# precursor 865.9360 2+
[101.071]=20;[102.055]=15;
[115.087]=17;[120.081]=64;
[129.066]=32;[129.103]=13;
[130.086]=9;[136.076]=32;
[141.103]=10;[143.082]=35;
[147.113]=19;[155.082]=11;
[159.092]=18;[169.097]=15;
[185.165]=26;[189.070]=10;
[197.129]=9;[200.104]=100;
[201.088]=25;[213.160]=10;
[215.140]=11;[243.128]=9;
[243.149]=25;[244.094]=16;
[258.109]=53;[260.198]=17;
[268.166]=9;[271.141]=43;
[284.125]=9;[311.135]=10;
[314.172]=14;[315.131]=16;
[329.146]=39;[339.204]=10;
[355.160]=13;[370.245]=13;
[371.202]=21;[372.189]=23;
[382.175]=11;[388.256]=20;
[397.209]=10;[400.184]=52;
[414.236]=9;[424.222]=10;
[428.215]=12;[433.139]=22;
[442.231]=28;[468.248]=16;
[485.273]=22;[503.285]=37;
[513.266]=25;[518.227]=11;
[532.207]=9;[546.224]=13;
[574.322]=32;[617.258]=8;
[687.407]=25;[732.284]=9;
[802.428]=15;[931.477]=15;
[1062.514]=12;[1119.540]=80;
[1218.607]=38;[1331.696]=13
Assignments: 147.113 is y1, 260.198 is y2, 388.256 is y3, 503.285 is y4, 574.322 is y5, 687.407 is y6, 802.428 is y7, 931.477 is y8, 1062.514 is y9, 1119.540 is y10, 1218.607 is y11, 1331.696 is y12, 143.082 is b2, 200.104 is b3, 271.141 is b4, 400.184 is b5, 513.266 is b6, 129.103 is y1-H2O, 130.086 is y1-NH3, 370.245 is y3-H2O, 485.273 is y4-H2O, 382.175 is b5-H2O, 115.087 is a2, 372.189 is a5, 129.066 is internal-AG, 185.165 is internal-LV-CO, 189.070 is internal-GM, 201.088 is internal-AE, 213.160 is internal-LV, 244.094 is internal-DQ, 258.109 is internal-GAE, 314.172 is internal-AEL, 315.131 is internal-ADQ, 329.146 is internal-AGAE, 428.215 is internal-LADQ, 433.139 is internal-GMED, 101.071 is imm. Q, 102.055 is imm. E
Proposed peptide: AAGAELVGMEDLADQIK (prob. 99%)
Formula: C73H123N19O27S
Calculated mass: 1729.8557 Da
Share of listed intensity explained: 71%
Bonds covered: 15 of 16
Residues whose order the peaks leave open: none

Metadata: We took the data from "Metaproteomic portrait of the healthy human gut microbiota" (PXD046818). Re-analysis of ten public label-free fecal metaproteomics datasets from healthy adults across several countries, aiming to define core and variable gut microbial functions and taxon contributions to metabolic pathways. Results are rank-based or averaged across datasets because preparation and analytical methods differ. Digestion: trypsin. Note that the data were acquired on orbitrap with HCD fragmentation.